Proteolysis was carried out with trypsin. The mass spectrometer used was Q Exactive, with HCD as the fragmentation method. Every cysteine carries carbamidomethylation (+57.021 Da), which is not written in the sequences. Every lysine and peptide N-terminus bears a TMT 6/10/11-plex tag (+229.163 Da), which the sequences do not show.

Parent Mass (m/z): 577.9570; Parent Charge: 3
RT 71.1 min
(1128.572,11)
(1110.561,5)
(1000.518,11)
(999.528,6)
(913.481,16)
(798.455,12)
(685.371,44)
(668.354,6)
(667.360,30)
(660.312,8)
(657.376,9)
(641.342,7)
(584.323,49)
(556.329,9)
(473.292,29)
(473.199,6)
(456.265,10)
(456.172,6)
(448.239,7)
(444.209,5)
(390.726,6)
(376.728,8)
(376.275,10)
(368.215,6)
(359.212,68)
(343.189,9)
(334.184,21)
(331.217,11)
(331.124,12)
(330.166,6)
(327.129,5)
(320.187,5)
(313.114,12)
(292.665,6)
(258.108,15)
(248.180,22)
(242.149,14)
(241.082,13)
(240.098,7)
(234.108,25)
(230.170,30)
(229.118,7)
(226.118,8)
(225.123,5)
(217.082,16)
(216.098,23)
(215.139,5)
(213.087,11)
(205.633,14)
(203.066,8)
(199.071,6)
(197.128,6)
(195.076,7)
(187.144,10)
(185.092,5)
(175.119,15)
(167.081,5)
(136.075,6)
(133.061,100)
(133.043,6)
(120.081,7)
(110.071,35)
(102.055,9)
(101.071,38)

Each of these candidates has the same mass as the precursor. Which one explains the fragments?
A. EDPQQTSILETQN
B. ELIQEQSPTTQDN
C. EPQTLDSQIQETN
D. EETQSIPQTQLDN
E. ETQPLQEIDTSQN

C; EPQTLDSQIQETN. Tally of matched b and y ions: 3 for A, 2 for B, 10 for C, 2 for D and 4 for E.

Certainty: 0.99
Interpreted peaks: 101.071 = imm Q; 102.055 = imm E; 133.061 = y1; 187.144 = internal TL-CO; 197.128 = internal TL-H2O; 203.066 = internal DS; 215.139 = internal TL; 216.098 = y2-H2O; 217.082 = y2-NH3; 226.118 = internal PQ; 229.118 = internal LD; 230.170 = tag ion; 234.108 = y2; 240.098 = internal QE-H2O; 242.149 = internal QI; 258.108 = internal QE; 313.114 = internal DSQ-H2O; 330.166 = internal TLD; 331.124 = internal DSQ; 331.217 = a1; 359.212 = b1; 444.209 = internal LDSQ; 456.265 = b2; 473.199 = y4-H2O; 556.329 = a3; 584.323 = b3; 657.376 = a4; 667.360 = b4-H2O; 685.371 = b4; 798.455 = b5; 913.481 = b6; 1000.518 = b7; 1110.561 = b8-H2O; 1128.572 = b8